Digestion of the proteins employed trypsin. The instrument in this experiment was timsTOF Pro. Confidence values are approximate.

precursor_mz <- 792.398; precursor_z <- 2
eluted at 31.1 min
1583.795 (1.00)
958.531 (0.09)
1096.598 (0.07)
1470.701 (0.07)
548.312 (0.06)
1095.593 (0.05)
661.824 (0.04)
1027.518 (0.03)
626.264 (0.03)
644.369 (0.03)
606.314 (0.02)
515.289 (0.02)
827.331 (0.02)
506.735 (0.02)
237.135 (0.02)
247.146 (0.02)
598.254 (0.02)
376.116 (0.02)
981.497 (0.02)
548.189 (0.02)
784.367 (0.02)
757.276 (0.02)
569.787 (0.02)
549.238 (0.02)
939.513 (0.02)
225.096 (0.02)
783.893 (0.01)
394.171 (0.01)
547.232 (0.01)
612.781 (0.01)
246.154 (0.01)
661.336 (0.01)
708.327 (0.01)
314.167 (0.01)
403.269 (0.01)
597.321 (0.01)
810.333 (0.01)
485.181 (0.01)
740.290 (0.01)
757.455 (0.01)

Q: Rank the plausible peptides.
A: IMEDHGGSLALVDAR (confidence 99%)

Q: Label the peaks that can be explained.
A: 958.531 [y10], 1470.701 [y14], 1095.593 [y11], 661.824 [y13-NH3++], 626.264 [b5], 644.369 [y6], 827.331 [b8], 376.116 [internal MED], 783.893 [prec-NH3++], 246.154 [y2], 661.336 [y13-H2O++], 740.290 [b7], 757.455 [y7]

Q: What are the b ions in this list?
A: b5, b7 and b8.

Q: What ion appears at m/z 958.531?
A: Peak m/z 958.531 -> y10: the last 10 residues (GGSLALVDAR), charge 1+.